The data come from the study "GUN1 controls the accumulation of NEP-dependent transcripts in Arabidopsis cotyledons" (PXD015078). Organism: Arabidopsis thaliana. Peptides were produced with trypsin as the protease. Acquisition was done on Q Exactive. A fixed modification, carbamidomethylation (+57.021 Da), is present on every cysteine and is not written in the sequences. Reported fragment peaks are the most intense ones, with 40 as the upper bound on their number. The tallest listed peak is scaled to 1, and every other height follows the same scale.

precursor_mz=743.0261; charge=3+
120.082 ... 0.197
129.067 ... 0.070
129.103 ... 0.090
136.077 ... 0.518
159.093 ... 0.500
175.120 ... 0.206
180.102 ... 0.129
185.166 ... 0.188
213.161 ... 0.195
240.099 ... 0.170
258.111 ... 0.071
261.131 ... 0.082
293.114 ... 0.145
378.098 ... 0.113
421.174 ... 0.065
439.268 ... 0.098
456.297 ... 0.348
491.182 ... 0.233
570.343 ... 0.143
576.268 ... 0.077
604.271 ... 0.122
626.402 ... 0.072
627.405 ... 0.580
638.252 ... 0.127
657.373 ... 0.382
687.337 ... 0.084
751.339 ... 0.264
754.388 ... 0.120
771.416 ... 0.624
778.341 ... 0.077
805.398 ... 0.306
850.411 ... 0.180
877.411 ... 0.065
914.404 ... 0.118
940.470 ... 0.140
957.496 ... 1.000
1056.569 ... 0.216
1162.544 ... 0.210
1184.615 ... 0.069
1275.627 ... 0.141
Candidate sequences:
  IM[Oxidation]DDIFYEQVWNSNPALR - 99%
PTMs: oxidation on M2; Formula: C100H147N25O31S; Calculated mass: 2226.0416 Da; Mass error: +6.7 ppm; Bond coverage: 13 of 17; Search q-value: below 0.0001; Order taken from the database: I1-M2, P15-L17
Assigned peaks:
120.082 ... 0.197 "imm F"
129.067 ... 0.070 "none"
129.103 ... 0.090 "none"
136.077 ... 0.518 "imm Y"
159.093 ... 0.500 "imm W"
175.120 ... 0.206 "y1"
180.102 ... 0.129 "none"
185.166 ... 0.188 "none"
213.161 ... 0.195 "none"
240.099 ... 0.170 "EQ-H2O internal"
258.111 ... 0.071 "EQ internal"
261.131 ... 0.082 "b2"
293.114 ... 0.145 "YE internal"
378.098 ... 0.113 "M[Oxidation]DD internal"
421.174 ... 0.065 "YEQ internal"
439.268 ... 0.098 "y4-NH3"
456.297 ... 0.348 "y4"
491.182 ... 0.233 "b4"
570.343 ... 0.143 "y5"
576.268 ... 0.077 "none"
604.271 ... 0.122 "b5"
626.402 ... 0.072 "none"
627.405 ... 0.580 "none"
638.252 ... 0.127 "none"
657.373 ... 0.382 "y6"
687.337 ... 0.084 "b6-CH4SO"
751.339 ... 0.264 "b6"
754.388 ... 0.120 "y7-NH3"
771.416 ... 0.624 "y7"
778.341 ... 0.077 "none"
805.398 ... 0.306 "none"
850.411 ... 0.180 "none"
877.411 ... 0.065 "none"
914.404 ... 0.118 "b7"
940.470 ... 0.140 "y8-NH3"
957.496 ... 1.000 "y8"
1056.569 ... 0.216 "y9"
1162.544 ... 0.210 "none"
1184.615 ... 0.069 "y10"
1275.627 ... 0.141 "none"